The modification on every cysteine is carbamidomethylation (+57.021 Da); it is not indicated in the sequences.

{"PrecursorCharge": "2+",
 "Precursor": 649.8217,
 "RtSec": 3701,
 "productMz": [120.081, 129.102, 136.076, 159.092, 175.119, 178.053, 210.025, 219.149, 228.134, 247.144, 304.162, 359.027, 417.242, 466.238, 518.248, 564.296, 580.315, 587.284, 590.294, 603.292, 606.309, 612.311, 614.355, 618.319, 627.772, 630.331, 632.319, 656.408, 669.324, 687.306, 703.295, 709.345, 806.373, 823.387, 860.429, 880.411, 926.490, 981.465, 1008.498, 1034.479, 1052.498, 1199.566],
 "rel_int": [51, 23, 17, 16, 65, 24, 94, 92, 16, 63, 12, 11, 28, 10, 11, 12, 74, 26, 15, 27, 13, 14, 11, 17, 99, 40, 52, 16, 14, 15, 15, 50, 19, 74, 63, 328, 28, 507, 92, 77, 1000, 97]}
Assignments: 175.119 y(1) +R; 304.162 y(2) +E; 417.242 y(3) +L; 580.315 y(4) +Y; 709.345 y(5) +E; 823.387 y(6) +N; 880.411 y(7) +G; 981.465 y(8) +T; 1052.498 y(9) +A; 1199.566 y(10) +F; 247.144 b(2) +VF; 590.294 b(6); 806.373 y(6)-NH3; 1034.479 y(9)-H2O; 518.248 y(9)-NH3^2+; 219.149 a(2); 120.081 imm F; 136.076 imm Y
Assignment: VFATGNEYLER
Estimated confidence: 99%
PTMs: none
Formula: C58H87N15O19
Explained intensity: 78%
Cleavages seen: 10 of 10
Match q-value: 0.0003
Taxon: Chlamydomonas reinhardtii
Measured neutral mass: 1297.629 Da
Stretches of unproven order: none

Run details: Taxonomy: Chlamydomonas reinhardtii. Sample conditions: material: isolated lipid droplets; treatment: nitrogen starvation; genotype: abhd1-1 knockout. The enzyme used for digestion was trypsin. For these measurements the instrument was Q Exactive HF.